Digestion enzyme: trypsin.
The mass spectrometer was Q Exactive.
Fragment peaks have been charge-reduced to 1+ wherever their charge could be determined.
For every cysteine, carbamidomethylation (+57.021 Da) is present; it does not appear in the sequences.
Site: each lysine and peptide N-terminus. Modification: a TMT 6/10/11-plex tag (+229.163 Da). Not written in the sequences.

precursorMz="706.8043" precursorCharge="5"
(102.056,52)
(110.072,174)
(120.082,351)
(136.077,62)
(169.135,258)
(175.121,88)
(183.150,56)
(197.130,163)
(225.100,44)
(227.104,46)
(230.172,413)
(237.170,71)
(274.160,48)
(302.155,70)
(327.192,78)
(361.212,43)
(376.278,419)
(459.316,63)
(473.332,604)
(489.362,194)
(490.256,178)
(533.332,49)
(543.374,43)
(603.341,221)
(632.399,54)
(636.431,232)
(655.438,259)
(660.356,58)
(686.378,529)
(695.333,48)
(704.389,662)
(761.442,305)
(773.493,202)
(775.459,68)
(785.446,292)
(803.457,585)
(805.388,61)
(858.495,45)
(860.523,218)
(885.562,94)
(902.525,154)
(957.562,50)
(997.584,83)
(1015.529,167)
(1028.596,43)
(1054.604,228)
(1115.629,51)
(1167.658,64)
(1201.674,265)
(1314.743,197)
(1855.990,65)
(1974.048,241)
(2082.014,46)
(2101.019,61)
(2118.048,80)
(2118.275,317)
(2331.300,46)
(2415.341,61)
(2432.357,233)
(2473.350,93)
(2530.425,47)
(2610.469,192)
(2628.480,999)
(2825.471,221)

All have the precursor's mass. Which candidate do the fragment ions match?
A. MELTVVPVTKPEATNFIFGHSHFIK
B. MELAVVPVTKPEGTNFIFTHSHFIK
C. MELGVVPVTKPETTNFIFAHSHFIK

Candidate A. Matched b and y ions per candidate: 18 for A, 10 for B and 13 for C.

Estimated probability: 99%
Annotated peaks: {"376.278": "y1", "489.362": "y2", "636.431": "y3", "773.493": "y4", "860.523": "y5", "997.584": "y6", "1054.604": "y7", "1201.674": "y8", "1974.048": "y15", "2331.300": "y16", "2432.357": "y17", "2628.480": "y19", "361.212": "b1", "490.256": "b2", "603.341": "b3", "704.389": "b4", "803.457": "b5", "902.525": "b6", "2415.341": "y17-NH3", "2610.469": "y19-H2O", "686.378": "b4-H2O", "785.446": "b5-H2O", "775.459": "a5", "169.135": "int. VP-CO", "197.130": "int. VP", "225.100": "int. HS", "227.104": "int. PE", "459.316": "int. TK", "655.438": "int. PVTK", "102.056": "imm(E)", "110.072": "imm(H)", "120.082": "imm(F)", "230.172": "whole tag"}